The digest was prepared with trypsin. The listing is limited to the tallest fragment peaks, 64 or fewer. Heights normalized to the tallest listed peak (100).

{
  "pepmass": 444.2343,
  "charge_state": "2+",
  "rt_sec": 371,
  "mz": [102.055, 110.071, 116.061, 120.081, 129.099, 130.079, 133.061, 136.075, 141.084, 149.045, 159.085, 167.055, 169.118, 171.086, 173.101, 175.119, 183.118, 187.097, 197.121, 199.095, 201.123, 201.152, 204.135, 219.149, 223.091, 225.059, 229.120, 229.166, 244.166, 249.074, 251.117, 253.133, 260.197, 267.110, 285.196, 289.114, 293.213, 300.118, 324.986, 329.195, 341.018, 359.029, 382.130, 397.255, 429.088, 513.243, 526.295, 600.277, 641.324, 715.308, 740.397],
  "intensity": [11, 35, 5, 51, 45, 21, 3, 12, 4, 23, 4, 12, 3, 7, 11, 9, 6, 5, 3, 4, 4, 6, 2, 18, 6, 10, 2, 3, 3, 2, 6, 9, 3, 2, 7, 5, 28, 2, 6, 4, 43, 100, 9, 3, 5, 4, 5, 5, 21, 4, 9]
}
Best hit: FVDEHLK
Certainty: highly likely, 85%
Other possibilities: n/a
PTMs: none | Calculated mass: 886.4549 Da | Error: -0.9 ppm | Backbone bonds with an ion: 5 of 6 | Termini: one end was not made by the enzyme
Interpreted peaks: imm. E (102.055), imm. H (110.071), imm. F (120.081), a2 (219.149), y2 (260.197), y3 (397.255), y4 (526.295), y5 (641.324), y6 (740.397)